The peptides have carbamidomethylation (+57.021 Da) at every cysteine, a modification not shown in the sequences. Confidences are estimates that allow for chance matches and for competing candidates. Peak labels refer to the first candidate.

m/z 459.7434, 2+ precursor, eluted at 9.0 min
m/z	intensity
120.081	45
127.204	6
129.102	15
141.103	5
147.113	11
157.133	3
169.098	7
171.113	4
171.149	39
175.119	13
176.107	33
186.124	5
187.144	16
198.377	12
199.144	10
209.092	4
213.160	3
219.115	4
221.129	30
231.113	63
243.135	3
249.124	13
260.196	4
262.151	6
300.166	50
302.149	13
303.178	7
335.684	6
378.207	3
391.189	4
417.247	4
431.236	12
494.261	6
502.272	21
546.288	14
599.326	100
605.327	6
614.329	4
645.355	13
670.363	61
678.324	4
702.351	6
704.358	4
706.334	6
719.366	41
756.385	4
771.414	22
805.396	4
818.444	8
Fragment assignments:
175.119 → y1 +R
303.178 → y3 +GA
431.236 → y4 +Q
502.272 → y5 +A
599.326 → y6 +P
300.166 → y6^2
670.363 → y7 +A
335.684 → y7^2
771.414 → y8 +T
249.124 → b2 +FT
231.113 → b2-18
302.149 → b3-18
221.129 → a2
141.103 → int AP-28
169.098 → int AP
120.081 → F immonium
Match: FTAPAQGAR
Match confidence: 99%
Mods: none
Formula: C40H63N13O12
Bond coverage: 7 of 8
Precursor neutral mass: 917.472 Da
Order taken from the database: G7-A8

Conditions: Protein cleavage by trypsin. Fragmentation type: HCD.